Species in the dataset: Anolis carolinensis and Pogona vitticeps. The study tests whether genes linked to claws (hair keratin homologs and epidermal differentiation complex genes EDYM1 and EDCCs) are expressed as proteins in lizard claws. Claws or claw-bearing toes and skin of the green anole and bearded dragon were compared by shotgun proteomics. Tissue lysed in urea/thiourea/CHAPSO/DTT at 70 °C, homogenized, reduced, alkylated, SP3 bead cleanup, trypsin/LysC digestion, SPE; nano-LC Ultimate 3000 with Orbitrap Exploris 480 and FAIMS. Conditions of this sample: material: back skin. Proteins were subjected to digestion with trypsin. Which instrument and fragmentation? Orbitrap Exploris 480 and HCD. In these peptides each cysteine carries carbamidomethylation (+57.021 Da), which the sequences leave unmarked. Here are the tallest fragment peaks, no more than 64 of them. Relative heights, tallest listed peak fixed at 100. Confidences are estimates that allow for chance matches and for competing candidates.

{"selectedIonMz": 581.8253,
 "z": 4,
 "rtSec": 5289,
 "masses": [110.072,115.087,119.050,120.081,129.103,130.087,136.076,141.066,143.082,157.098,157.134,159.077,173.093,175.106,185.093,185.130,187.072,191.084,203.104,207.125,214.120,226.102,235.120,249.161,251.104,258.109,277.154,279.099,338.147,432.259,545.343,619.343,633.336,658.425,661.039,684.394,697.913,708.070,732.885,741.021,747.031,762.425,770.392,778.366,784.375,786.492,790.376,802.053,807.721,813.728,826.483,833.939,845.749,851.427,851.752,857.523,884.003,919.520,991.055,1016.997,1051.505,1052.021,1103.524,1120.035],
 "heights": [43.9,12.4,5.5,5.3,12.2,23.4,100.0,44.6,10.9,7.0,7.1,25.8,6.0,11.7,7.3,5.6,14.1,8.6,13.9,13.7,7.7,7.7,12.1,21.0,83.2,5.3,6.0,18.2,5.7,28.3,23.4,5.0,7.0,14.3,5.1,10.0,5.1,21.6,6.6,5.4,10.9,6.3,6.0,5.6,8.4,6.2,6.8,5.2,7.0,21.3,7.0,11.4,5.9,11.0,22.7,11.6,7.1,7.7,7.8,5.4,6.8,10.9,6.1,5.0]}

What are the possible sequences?
TTAAAAADKEARNPVAQLLSGLR, probability 99%

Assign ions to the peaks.
175.106 is a2, 185.093 is b2-H2O, 203.104 is b2, 214.120 is internal AAA, 258.109 is internal AAD, 432.259 is y4, 545.343 is y5, 658.425 is y6, 684.394 is y20^3, 697.913 is y13^2, 708.070 is y21^3, 762.425 is y14^2, 784.375 is b9-NH3, 786.492 is y7, 826.483 is y15^2, 833.939 is b17^2, 857.523 is y8, 884.003 is y16^2, 919.520 is y17^2

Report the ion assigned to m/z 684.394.
The peak at m/z 684.394 is y20^3: the last 20 residues (AAAADKEARNPVAQLLSGLR), charge 3+.

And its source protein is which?
Synaptophysin-like protein 2 (SYPL2, A0ABM5G7F6, Pogona vitticeps), residues 92 to 114.

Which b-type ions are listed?
b2 and b17.

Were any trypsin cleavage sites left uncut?
Count: 2. Location: after K9 and R12.